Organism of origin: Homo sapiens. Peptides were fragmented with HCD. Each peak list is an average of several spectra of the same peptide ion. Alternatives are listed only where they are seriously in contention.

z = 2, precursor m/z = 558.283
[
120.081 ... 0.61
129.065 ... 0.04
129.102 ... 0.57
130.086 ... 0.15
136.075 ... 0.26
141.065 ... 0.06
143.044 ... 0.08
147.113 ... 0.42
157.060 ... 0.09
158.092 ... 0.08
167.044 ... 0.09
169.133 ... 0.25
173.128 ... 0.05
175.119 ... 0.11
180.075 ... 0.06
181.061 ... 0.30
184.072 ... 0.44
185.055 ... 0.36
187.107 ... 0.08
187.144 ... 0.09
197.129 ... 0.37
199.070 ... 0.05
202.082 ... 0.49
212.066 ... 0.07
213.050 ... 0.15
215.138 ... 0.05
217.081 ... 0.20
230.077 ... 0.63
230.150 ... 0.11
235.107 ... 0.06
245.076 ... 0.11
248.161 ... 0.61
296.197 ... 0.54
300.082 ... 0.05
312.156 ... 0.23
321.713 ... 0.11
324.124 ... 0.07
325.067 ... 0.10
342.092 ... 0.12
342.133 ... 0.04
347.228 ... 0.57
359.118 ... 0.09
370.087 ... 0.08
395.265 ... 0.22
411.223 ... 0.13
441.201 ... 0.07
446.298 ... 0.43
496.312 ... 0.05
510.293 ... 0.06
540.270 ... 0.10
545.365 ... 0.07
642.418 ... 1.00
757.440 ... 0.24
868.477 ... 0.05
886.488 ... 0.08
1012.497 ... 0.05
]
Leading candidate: NDEDPVVVTK
Reliability: 99%
Close rivals: none
Elemental formula: C47H78N12O19
Monoisotopic mass: 1114.5506 Da
Bond coverage: 8 of 9
Taxon: Homo sapiens
Peak labels:
129.102,y1-H2O
130.086,y1-NH3
147.113,y1
169.133,int. PV-CO
197.129,int. PV
202.082,a2
212.066,b2-H2O
213.050,b2-NH3
217.081,int. DE-CO
230.077,b2
230.150,y2-H2O
245.076,int. DE
248.161,y2
296.197,int. PVV
312.156,int. DPV
321.713,y6 2+
324.124,int. EDP-H2O
342.092,b3-NH3
342.133,int. EDP
347.228,y3
359.118,b3
395.265,int. PVVV
411.223,int. DPVV
441.201,int. EDPV
446.298,y4
496.312,int. PVVVT
545.365,y5
642.418,y6
757.440,y7
868.477,y8-H2O
886.488,y8